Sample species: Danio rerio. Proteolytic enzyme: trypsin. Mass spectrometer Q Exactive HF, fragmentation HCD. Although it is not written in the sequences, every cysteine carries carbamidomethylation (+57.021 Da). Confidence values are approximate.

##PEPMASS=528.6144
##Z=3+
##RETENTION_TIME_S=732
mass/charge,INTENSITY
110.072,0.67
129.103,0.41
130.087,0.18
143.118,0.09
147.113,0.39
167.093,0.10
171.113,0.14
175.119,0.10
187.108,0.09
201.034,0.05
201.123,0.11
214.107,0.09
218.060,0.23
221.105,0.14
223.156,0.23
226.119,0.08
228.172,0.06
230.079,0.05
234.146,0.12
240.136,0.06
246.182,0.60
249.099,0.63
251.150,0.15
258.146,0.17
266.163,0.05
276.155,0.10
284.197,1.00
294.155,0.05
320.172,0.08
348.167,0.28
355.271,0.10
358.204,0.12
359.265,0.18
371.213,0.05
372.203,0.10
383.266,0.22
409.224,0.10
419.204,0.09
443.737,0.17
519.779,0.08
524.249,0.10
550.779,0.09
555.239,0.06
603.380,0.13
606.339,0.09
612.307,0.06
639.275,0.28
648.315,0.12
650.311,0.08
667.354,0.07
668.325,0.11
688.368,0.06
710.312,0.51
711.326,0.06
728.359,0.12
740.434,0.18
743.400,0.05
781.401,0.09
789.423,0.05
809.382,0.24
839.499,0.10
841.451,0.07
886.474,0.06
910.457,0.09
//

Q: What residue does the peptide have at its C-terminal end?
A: Lysine, K.

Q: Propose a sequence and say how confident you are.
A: HIIQNHIDEIHSK
ID confidence: 99%
Other candidates: none found

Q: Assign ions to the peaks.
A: 110.072 Imm-H, 129.103 y1-H2O, 130.087 y1-NH3, 147.113 y1, 223.156 a2, 234.146 y2, 251.150 b2, 372.203 b6 2+, 550.779 b9 2+, 606.339 b5, 667.354 y11 2+, 711.326 y6-NH3, 728.359 y6, 743.400 b6, 841.451 y7

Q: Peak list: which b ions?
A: b2, b5, b6 and b9.